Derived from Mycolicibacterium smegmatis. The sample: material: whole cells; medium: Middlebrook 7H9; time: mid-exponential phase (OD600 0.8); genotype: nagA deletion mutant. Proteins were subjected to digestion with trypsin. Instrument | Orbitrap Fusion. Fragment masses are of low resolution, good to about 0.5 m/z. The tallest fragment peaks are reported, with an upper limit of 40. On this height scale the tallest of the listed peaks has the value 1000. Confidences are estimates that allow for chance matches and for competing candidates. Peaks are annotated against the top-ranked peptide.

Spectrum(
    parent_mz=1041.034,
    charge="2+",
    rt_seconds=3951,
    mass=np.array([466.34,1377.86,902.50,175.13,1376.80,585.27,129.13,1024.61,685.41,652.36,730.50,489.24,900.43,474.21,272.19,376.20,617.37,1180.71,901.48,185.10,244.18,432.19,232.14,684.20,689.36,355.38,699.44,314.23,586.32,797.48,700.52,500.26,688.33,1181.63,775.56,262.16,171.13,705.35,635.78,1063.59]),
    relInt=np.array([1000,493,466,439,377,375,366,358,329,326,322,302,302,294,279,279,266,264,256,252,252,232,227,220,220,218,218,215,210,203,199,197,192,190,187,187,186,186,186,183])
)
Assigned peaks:
b2: 171.13
y1: 175.13
y2: 232.14
a3: 244.18
b3: 272.19
y4: 466.34
b6-NH3: 617.37
y5: 652.36
b7-NH3: 688.33
y13 2+: 689.36
b7: 705.35
b9: 901.48
y9: 1024.61
y11: 1180.71
y11 iso1: 1181.63
y13: 1376.80
Matches:
* GLTTM(+15.99)NAPVGVATSIWPHGR | 0.90
Calculated mass: 2080.0524 Da
Intensity explained: 44%
Cleavages seen: 9 of 19
Neutral mass: 2080.053 Da